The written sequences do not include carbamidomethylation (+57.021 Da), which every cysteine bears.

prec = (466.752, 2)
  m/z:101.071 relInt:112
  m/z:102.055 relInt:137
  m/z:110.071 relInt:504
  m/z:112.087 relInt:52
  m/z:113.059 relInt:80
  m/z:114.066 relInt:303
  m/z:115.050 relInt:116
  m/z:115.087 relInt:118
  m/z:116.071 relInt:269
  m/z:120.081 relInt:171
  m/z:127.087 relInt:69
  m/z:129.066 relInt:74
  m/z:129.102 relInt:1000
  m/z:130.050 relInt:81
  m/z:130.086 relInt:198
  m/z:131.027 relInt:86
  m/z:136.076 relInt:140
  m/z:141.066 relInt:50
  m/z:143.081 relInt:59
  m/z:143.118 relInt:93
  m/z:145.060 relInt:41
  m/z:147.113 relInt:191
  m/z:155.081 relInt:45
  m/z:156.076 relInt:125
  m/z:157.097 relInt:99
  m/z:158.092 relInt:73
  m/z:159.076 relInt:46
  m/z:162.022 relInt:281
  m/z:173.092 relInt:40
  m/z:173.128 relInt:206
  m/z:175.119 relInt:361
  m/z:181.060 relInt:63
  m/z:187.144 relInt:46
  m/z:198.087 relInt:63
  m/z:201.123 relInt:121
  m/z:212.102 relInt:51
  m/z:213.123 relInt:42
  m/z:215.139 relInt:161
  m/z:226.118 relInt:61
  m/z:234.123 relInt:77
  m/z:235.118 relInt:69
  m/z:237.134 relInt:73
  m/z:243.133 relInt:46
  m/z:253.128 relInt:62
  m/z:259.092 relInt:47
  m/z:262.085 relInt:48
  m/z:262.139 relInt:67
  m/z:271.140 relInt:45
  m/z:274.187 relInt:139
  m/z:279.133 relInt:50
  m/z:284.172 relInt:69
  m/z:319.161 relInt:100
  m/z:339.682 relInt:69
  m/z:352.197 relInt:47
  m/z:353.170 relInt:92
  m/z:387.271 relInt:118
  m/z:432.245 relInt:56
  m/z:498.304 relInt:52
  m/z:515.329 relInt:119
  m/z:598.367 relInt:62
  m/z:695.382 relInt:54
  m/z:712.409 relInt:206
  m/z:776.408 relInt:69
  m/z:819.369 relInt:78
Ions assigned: 175.119 (y1 +R); 274.187 (y2 +V); 387.271 (y3 +I); 515.329 (y4 +Q); 776.408 (y6 +NM[Oxidation]); 157.097 (b2 +GV); 271.140 (b3 +N); 158.092 (y1-NH3); 498.304 (y4-NH3); 598.367 (y5-CH4SO); 712.409 (y6-CH4SO); 253.128 (b3-H2O); 129.102 (a2); 101.071 (Imm-Q); 112.087 (Imm-R-NH3)
Candidate: GVNM[Oxidation]QIVR
Confidence: 0.99
PTMs: oxidation on M4; Theoretical neutral mass: 931.4909 Da; Intensity explained: 33%; Bonds covered: 6 of 7; Termini: one end was not made by the enzyme

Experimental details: Peptides were generated by digestion with trypsin.